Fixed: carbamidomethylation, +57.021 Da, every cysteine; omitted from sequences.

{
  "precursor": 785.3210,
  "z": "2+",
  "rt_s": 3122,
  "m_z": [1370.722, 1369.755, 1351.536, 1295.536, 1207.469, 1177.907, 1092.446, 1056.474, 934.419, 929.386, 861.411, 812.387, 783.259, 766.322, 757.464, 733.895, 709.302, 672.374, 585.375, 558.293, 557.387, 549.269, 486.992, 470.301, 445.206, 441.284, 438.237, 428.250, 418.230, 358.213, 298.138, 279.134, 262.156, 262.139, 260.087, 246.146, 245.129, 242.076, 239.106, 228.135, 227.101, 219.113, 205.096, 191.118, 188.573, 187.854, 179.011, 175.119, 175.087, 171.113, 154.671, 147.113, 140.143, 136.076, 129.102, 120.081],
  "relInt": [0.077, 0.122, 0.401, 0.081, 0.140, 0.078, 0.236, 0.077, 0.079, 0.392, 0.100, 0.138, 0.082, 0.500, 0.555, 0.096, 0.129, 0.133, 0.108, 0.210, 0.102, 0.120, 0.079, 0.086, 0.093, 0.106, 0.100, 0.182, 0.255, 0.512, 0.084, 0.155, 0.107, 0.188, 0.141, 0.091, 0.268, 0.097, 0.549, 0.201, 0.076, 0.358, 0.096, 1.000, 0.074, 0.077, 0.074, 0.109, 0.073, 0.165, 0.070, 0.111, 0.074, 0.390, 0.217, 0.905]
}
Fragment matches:
imm(F)	120.081
y1-H2O	129.102
imm(Y)	136.076
y1	147.113
a2	191.118
internal-FG	205.096
b2	219.113
internal-GSD-H2O	242.076
internal-GSD	260.087
y2	262.139
y4	418.230
y5	549.269
y6	709.302
y7	766.322
y8	929.386
y9	1092.446
y10	1207.469
y12	1351.536
Peptide: AFGSDYYGCMGVDK
Estimated probability: 99%
Mods: only the fixed ones
Bonds covered: 10 of 13
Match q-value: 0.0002
Protein match: Serine/threonine-protein kinase Nek9 (NEK9, Q8TD19)
Residues whose order the peaks leave open: A1-F2, G3-S4, G11-V12

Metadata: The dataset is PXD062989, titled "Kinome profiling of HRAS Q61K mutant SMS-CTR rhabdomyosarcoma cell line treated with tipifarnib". The sample derives from Homo sapiens. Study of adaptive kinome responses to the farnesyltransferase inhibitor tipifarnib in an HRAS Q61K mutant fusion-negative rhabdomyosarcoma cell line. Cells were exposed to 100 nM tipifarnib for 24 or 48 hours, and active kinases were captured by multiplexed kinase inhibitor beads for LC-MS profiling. The sample: strain: SMS-CTR; material: rhabdomyosarcoma cell line; genotype: HRAS Q61K mutant; extract: multiplexed kinase inhibitor bead enrichment. Protein digestion was performed with trypsin. Mass spectrometer: Q Exactive HF. Fragmentation method: HCD.